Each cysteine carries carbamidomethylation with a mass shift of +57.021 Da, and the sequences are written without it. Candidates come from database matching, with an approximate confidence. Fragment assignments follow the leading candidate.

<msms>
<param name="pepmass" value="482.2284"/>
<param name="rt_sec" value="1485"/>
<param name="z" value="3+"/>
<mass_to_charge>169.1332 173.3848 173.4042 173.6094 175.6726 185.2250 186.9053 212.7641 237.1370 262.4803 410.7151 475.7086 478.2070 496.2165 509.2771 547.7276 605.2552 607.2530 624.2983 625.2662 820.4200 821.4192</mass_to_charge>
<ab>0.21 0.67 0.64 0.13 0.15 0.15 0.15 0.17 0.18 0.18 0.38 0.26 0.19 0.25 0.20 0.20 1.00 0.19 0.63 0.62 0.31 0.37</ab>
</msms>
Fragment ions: y5 = 509.28, y6 +D = 624.30, y8 +PV = 820.42, y8++ = 410.72, b2 +HV = 237.14, b5 +GDS = 496.22, b6 +E = 625.27, b5-H2O = 478.21, b6-H2O = 607.25, b12-H2O++ = 605.26
Rank 1: HVGDSEPVDGFSAK
Match probability: 90%
Modified residues: none; Mass error: +0.2 ppm; Intensity explained: 55%; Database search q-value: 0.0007; Protein match: DUF262 domain-containing protein (FEAC_28740, A0A0D8FQI6); Residues: 96-109; Organism: Ferrimicrobium acidiphilum; Neutral mass: 1443.663 Da; Residues the ladder does not order: H1-V2, G3-S5, P7-V8, G10-K14

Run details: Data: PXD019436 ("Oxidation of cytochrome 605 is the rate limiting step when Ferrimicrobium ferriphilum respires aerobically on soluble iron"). Taxon: Ferrimicrobium acidiphilum DSM 19497. The sample: run type: fraction series; strain: DSM 19497; material: cells; fraction: basic reverse phase fraction 03. For digestion, trypsin was used. Acquisition: HCD on Orbitrap Fusion.